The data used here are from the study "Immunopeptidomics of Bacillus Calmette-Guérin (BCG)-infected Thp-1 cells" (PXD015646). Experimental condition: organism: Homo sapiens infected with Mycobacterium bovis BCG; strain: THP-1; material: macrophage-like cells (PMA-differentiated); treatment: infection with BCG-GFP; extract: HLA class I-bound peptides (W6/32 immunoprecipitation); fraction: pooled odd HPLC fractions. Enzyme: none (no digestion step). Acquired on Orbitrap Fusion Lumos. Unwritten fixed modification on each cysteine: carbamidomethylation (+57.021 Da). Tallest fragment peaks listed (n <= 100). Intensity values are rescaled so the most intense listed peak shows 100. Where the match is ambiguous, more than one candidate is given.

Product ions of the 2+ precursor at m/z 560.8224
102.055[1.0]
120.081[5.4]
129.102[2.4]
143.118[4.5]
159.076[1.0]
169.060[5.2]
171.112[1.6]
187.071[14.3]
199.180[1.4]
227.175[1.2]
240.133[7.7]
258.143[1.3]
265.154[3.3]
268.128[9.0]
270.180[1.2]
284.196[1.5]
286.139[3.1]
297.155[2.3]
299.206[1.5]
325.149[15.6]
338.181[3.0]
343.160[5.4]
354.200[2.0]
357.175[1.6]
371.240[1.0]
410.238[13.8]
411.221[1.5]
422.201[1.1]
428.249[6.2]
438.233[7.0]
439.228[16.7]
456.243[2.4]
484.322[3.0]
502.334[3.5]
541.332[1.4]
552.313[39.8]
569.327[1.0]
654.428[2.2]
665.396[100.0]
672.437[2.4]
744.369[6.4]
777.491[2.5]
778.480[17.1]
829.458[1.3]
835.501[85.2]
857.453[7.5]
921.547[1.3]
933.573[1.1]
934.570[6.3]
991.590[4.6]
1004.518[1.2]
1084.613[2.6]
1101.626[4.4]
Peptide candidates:
1. EGVGILLTRY (99%)
Molecular formula: C51H85N13O15 | Monoisotopic mass: 1119.6288 Da | Share of listed intensity explained: 83% | Cleavages seen: 8 of 9 | Precursor neutral mass: 1119.630 Da
What each peak is: 665.396: y5, 835.501: y7, 552.313: y4, 778.480: y6, 439.228: y3, 325.149: b4-H2O, 187.071: b2, 268.128: b3-H2O, 438.233: b5-H2O, 934.570: y8, 428.249: a5, 343.160: b4, 169.060: b2-H2O, 991.590: y9, 143.118: int. GI-CO, 286.139: b3, 484.322: int. LLTR, 338.181: y2, 456.243: b5, 171.112: int. GI, 284.196: int. GIL, 199.180: int. IL-CO, 541.332: a6, 258.143: a3, 921.547: b9-H2O, 270.180: int. VGI, 227.175: int. IL, 422.201: y3-NH3, 102.055: a1, 569.327: b6, 159.076: a2, 371.240: int. LTR